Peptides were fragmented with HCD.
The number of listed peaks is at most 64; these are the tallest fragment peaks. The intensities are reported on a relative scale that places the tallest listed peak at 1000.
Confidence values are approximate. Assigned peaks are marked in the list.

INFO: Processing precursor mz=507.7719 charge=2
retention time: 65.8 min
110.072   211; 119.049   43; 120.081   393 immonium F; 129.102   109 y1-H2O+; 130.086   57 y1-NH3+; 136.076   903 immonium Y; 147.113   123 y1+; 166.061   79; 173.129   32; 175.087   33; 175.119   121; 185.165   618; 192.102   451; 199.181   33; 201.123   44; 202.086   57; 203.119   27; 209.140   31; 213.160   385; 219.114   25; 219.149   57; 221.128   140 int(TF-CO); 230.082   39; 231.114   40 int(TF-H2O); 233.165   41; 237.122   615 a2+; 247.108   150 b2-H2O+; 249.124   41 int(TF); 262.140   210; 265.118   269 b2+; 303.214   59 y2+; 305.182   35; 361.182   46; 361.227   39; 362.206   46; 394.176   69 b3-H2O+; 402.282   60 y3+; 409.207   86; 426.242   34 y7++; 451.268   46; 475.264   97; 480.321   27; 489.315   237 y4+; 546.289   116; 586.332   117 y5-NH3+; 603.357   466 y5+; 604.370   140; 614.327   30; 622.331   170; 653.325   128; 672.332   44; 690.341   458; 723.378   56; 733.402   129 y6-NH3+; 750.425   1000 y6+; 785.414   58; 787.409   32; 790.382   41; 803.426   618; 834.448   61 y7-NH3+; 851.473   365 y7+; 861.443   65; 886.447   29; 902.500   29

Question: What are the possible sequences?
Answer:
1. YTFNSVRK [99%]

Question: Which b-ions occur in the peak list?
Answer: b2.